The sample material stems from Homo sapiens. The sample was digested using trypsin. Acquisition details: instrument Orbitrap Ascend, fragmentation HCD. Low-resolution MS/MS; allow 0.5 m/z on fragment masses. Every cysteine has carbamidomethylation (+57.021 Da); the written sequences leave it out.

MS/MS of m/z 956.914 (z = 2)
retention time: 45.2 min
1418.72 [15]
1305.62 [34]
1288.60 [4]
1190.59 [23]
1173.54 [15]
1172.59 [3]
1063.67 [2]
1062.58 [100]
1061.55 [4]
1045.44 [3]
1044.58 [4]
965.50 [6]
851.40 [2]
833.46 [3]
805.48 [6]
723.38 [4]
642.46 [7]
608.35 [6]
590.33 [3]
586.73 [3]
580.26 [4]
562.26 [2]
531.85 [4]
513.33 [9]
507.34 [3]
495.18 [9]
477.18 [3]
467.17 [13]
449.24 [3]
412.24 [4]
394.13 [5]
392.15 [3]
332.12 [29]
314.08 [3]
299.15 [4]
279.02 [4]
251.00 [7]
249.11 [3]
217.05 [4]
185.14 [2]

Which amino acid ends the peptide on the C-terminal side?
Residue: arginine (R).

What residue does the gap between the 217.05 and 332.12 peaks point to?
A residue mass of 115.03, that of aspartate (D), matches the observed gap of 115.07.

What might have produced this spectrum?
TDDYLDQPCYETINR[Label:13C(6)15N(4)]
Probability correct: 99%
Close rivals: -

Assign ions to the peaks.
1062.58 y8; 1305.62 y10; 332.12 b3; 1190.59 y9; 1418.72 y11; 1173.54 y9-NH3; 467.17 a4; 495.18 b4; 513.33 y4; 642.46 y5; 965.50 y7; 805.48 y6; 608.35 b5; 217.05 b2; 1288.60 y10-NH3; 412.24 y3; 299.15 y2; 723.38 b6; 1044.58 y8-H2O; 580.26 a5; 531.85 y8^2; 1172.59 y9-H2O; 314.08 b3-H2O; 590.33 b5-H2O; 833.46 b7-H2O; 477.18 b4-H2O; 851.40 b7; 185.14 y1; 1063.67 y8 iso1

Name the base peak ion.
The ion at m/z 1062.58 is y8, corresponding to the last 8 residues (PCYETINR), charge 1+.

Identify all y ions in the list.
y1, y2, y3, y4, y5, y6, y7, y8, y9, y10 and y11.